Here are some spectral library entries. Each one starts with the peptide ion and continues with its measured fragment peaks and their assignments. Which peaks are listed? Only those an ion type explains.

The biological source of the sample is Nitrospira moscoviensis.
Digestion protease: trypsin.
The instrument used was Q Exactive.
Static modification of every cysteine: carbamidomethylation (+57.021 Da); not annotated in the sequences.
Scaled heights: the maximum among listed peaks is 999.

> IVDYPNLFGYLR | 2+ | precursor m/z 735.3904
Mz 120.0803 Int 96 [immonium F]
Mz 136.0751 Int 305 [immonium Y]
Mz 158.0914 Int 36 [y1-NH3]
Mz 175.1183 Int 252 [y1]
Mz 184.1066 Int 29 [internal PN-CO]
Mz 185.1639 Int 831 [a2]
Mz 212.1025 Int 181 [internal PN]
Mz 213.1588 Int 402 [b2]
Mz 215.1015 Int 62 [internal VD]
Mz 228.1339 Int 30 [internal NL]
Mz 325.1850 Int 116 [internal PNL]
Mz 328.1845 Int 625 [b3]
Mz 378.1643 Int 48 [internal VDY]
Mz 490.2663 Int 51 [y8++]
Mz 508.2853 Int 135 [y4]
Mz 638.3225 Int 37 [y5-NH3]
Mz 655.3525 Int 151 [y5]
Mz 768.4300 Int 104 [y6]
Mz 865.4467 Int 51 [y7-NH3]
Mz 882.4745 Int 159 [y7]
Mz 962.4943 Int 53 [b8]
Mz 979.5295 Int 999 [y8]
Mz 1142.5963 Int 300 [y9]
Mz 1257.6154 Int 360 [y10]
How sure: near certain, 99%

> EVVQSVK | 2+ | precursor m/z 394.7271
Mz 72.0812 Int 999 [immonium V]
Mz 84.0448 Int 80 [immonium E-H2O]
Mz 84.0810 Int 339 [immonium K-NH3]
Mz 101.0710 Int 83 [immonium Q]
Mz 101.1075 Int 34 [immonium K]
Mz 102.0552 Int 56 [a1]
Mz 129.1016 Int 232 [y1-H2O]
Mz 130.0856 Int 114 [y1-NH3]
Mz 147.1121 Int 283 [y1]
Mz 198.0868 Int 57 [internal QS-H2O]
Mz 201.1225 Int 250 [a2]
Mz 211.1070 Int 85 [b2-H2O]
Mz 216.0974 Int 25 [internal QS]
Mz 228.1326 Int 108 [internal VQ]
Mz 229.1173 Int 36 [b2]
Mz 246.1796 Int 67 [y2]
Mz 280.6731 Int 41 [y5++]
Mz 297.1526 Int 91 [internal VQS-H2O]
Mz 315.1640 Int 63 [internal VQS]
Mz 333.2120 Int 250 [y3]
Mz 443.2597 Int 94 [y4-H2O]
Mz 444.2419 Int 157 [y4-NH3]
Mz 461.2680 Int 131 [y4]
Mz 560.3376 Int 175 [y5]
How sure: near certain, 99%